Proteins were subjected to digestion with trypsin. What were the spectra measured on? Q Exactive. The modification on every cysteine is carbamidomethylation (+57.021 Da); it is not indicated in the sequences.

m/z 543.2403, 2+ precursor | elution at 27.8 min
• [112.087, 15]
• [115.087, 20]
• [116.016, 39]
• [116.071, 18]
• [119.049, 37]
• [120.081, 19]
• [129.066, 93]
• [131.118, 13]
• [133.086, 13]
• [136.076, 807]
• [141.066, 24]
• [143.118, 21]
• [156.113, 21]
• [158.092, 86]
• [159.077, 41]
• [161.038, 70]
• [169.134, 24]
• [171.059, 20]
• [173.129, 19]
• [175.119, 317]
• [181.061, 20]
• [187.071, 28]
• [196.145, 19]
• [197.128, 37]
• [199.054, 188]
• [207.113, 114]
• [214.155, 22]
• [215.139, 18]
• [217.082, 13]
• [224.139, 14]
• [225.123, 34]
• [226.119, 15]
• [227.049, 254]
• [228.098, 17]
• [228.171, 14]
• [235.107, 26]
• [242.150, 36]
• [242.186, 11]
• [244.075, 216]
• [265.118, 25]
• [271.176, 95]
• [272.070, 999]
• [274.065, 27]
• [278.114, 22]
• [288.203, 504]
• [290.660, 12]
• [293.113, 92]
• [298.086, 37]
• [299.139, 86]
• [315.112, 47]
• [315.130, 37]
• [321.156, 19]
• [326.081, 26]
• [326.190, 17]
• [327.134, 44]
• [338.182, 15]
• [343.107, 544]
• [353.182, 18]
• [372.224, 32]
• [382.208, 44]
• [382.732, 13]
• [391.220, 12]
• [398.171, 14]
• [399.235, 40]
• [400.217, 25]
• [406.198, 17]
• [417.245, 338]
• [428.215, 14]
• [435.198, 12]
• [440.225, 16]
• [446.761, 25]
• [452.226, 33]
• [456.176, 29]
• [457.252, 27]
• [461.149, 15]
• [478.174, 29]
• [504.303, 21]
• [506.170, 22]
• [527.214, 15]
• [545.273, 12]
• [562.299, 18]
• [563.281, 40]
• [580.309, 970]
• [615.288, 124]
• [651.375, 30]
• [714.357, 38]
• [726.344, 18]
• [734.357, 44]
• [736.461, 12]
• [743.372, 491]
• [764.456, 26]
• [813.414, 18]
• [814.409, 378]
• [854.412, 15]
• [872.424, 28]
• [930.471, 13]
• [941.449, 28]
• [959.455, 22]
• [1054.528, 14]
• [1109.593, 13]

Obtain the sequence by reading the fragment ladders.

The precursor ion (m/z 543.2403, charge 2+) has a neutral mass of 1084.466 Da.

y ions in order from the C-terminus, measured from water plus a proton (19.018):
y1 175.119: +156.101 = R
y2 288.203: +113.084 = L/I
y3 417.245: +129.042 = E
y4 580.309: +163.064 = Y
y5 743.372: +163.063 = Y
y6 814.409: +71.037 = A
How far from the last y ion to MH+? 271.06 = residues not identified by this step

b ladder (N-terminus first), start = proton (1.007):
b ion 272.070: +271.063 = residues not identified by this step
b ion 343.107: +71.037 = A
b ion 506.170: +163.063 = Y

So far the sequence reads <gap 271.063>AYYELR, with masses in place of the unread parts. Mass does not tell L from I, so L stands for either.

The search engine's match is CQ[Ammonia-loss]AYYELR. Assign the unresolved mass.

271.063: C[Carbamidomethyl]Q[Ammonia-loss], 271.063 by calculation
Whole peptide: calculated 1084.465 Da, measured 1084.466.

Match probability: 0.90
Peak assignments: 175.119 y1, 288.203 y2, 417.245 y3, 580.309 y4, 290.660 y4^2, 743.372 y5, 814.409 y6, 272.070 b2, 343.107 b3, 506.170 b4, 158.092 y1-17, 271.176 y2-17, 399.235 y3-18, 400.217 y3-17, 562.299 y4-18, 563.281 y4-17, 726.344 y5-17, 326.081 b3-17, 244.075 a2, 315.112 a3, 478.174 a4, 207.113 int(AY-28), 235.107 int(AY), 265.118 int(YE-28), 293.113 int(YE), 299.139 int(YY-28), 327.134 int(YY), 398.171 int(AYY), 406.198 int(YEL), 456.176 int(YYE), 527.214 int(AYYE), 112.087 imm(R-17), 136.076 imm(Y)